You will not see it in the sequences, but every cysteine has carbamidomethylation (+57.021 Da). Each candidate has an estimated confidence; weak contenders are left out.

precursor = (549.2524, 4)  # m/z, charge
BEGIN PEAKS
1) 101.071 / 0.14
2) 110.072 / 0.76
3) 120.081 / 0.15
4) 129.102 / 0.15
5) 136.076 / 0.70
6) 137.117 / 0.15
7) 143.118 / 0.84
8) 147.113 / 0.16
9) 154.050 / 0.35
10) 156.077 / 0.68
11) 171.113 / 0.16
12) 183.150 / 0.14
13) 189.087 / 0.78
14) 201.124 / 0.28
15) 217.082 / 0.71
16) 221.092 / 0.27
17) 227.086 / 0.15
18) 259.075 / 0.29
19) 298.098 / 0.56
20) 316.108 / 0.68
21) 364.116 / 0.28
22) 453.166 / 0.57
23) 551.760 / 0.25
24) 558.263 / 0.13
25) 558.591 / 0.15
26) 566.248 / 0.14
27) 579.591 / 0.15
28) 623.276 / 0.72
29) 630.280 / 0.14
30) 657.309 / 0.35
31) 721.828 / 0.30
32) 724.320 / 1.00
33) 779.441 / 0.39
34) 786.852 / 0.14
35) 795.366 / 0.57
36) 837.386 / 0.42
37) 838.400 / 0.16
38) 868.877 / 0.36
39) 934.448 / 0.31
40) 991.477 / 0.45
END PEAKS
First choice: AGISEM[+15.9949]FEGHQGPITGIHCH (secure, 99%)
PTMs: oxidation on M6
Formula: C93H140N28O30S2
Calculated mass: 2192.9732 Da
Error: +3.3 ppm
Intensity explained: 76%
Backbone bonds with an ion: 12 of 19
Protein match: Cytoplasmic dynein 1 intermediate chain 2 (DYNC1I2, Q13409)
Location: 466-485
Protein's organism: Homo sapiens
Neutral mass: 2192.980 Da
Residues whose order the peaks leave open: A1-E5, G9-Q11, P13-I14
Fragment annotation: 101.071 = a2, 110.072 = imm(H), 120.081 = imm(F), 143.118 = GI-CO internal, 156.077 = y1, 171.113 = GI internal, 189.087 = SE-CO internal, 201.124 = IS internal, 217.082 = SE internal, 227.086 = y3++, 298.098 = y2-H2O, 316.108 = y2, 364.116 = SEM[+15.9949] internal, 453.166 = y3, 551.760 = y10-NH3++, 566.248 = y4, 579.591 = y15+++, 623.276 = y5, 657.309 = y12++, 721.828 = y13++, 724.320 = y6, 786.852 = y14-NH3++, 795.366 = y14++, 868.877 = y15++, 934.448 = y8, 991.477 = y9

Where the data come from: Taxon: Homo sapiens. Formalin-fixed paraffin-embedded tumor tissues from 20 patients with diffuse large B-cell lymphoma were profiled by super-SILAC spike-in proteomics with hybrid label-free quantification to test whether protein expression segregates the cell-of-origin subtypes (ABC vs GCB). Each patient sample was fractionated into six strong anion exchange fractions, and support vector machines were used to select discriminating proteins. The sample: material: formalin-fixed paraffin-embedded tumor tissue; clinical group: diffuse large B-cell lymphoma; mixed: patient tumor and super-SILAC cell line standard; extract: tryptic peptides, strong anion exchange fractionation. Fragmentation = HCD.